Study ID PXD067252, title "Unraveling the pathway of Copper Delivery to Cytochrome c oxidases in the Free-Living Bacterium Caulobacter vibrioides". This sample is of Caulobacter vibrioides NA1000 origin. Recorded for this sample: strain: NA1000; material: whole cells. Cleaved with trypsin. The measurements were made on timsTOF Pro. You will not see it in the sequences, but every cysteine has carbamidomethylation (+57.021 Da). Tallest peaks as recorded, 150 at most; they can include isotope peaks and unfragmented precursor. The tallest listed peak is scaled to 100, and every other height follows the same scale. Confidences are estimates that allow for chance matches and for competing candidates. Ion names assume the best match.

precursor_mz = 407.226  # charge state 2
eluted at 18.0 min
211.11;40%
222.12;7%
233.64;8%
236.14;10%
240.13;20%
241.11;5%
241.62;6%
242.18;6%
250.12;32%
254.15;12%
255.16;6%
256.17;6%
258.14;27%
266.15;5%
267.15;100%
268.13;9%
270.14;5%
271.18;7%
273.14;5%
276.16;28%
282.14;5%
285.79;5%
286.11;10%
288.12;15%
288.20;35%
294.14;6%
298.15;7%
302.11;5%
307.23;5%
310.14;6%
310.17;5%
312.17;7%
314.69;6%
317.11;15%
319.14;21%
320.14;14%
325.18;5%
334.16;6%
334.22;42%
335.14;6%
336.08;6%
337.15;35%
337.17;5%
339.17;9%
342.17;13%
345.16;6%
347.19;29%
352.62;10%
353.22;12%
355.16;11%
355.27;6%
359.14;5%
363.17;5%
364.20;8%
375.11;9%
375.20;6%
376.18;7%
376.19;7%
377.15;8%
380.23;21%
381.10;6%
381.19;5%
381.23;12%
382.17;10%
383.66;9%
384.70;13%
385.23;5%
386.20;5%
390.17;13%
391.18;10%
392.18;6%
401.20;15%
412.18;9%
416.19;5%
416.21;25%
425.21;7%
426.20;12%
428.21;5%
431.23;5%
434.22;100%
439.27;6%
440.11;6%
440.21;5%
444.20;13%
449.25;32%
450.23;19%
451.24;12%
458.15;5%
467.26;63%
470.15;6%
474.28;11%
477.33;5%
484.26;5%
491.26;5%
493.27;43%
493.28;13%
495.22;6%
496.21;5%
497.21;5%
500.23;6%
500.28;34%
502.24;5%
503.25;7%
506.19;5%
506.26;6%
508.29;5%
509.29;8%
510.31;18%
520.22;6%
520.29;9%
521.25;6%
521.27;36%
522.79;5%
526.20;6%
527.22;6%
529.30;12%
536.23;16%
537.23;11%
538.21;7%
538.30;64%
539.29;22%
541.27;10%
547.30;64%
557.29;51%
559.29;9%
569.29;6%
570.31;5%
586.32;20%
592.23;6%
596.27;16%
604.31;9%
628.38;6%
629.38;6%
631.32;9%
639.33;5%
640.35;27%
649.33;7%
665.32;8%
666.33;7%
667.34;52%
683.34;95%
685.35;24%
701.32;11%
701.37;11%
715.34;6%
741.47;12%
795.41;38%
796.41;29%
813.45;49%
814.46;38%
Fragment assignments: -
Ranked matches: no peptide assigned
Neutral mass: 812.437 Da